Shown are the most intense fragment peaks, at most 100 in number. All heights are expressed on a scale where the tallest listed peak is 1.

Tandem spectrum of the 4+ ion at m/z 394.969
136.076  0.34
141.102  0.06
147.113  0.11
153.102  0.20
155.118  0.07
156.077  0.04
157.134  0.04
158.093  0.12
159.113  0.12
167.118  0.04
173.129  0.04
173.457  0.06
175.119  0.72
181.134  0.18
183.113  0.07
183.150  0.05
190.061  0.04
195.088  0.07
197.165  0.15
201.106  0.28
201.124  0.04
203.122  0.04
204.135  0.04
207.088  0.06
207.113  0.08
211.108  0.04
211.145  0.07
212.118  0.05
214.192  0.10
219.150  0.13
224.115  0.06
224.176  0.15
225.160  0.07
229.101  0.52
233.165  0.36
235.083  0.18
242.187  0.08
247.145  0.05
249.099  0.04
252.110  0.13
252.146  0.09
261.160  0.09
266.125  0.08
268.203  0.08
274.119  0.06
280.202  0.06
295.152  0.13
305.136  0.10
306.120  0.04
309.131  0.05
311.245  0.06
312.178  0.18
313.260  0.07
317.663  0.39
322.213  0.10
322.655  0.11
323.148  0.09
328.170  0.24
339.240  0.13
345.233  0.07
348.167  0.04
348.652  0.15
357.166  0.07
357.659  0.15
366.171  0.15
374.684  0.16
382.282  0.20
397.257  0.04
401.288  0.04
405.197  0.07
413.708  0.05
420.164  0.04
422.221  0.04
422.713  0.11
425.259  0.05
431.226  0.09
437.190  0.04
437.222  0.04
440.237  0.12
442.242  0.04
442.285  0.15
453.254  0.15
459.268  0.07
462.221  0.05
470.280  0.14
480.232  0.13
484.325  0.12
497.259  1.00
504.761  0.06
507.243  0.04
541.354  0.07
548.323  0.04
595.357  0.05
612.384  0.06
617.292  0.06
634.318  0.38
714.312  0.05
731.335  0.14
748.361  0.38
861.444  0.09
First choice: KIPMVFLNHGQHR
Conf.: 99%
Alternative assignments: none close
Calculated mass: 1575.8456 Da; Explained intensity: 64%; Bonds covered: 11 of 12; Species: Fusobacterium nucleatum
Fragment annotation: 158.093 -> y1-17 | 175.119 -> y1 | 183.150 -> int. IP-28 | 195.088 -> int. HG | 201.106 -> int. PM-28 | 211.145 -> int. IP | 214.192 -> a2 | 219.150 -> int. VF-28 | 224.115 -> int. NH-28 | 224.176 -> b2-18 | 225.160 -> b2-17 | 229.101 -> int. PM | 233.165 -> int. FL-28 | 242.187 -> b2 | 247.145 -> int. VF | 252.110 -> int. NH | 261.160 -> int. FL | 266.125 -> int. QH | 295.152 -> y2-17 | 309.131 -> int. NHG | 311.245 -> a3 | 312.178 -> y2 | 317.663 -> y5^2 | 322.213 -> b3-17 | 323.148 -> int. HGQ | 328.170 -> int. PMV | 339.240 -> b3 | 366.171 -> y6-17^2 | 374.684 -> y6^2 | 422.713 -> y7-17^2 | 431.226 -> y7^2 | 437.190 -> int. NHGQ | 440.237 -> y3 | 442.285 -> a4 | 453.254 -> b4-17 | 470.280 -> b4 | 480.232 -> y4-17 | 497.259 -> y4 | 504.761 -> y8^2 | 617.292 -> y5-17 | 634.318 -> y5 | 731.335 -> y6-17 | 748.361 -> y6 | 861.444 -> y7

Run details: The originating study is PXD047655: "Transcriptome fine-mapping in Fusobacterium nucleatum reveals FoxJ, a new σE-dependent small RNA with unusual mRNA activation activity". Sample from Fusobacterium nucleatum subsp. nucleatum ATCC 23726. Protease for the digest: trypsin. Precursors were fragmented using HCD; instrument: Orbitrap Fusion.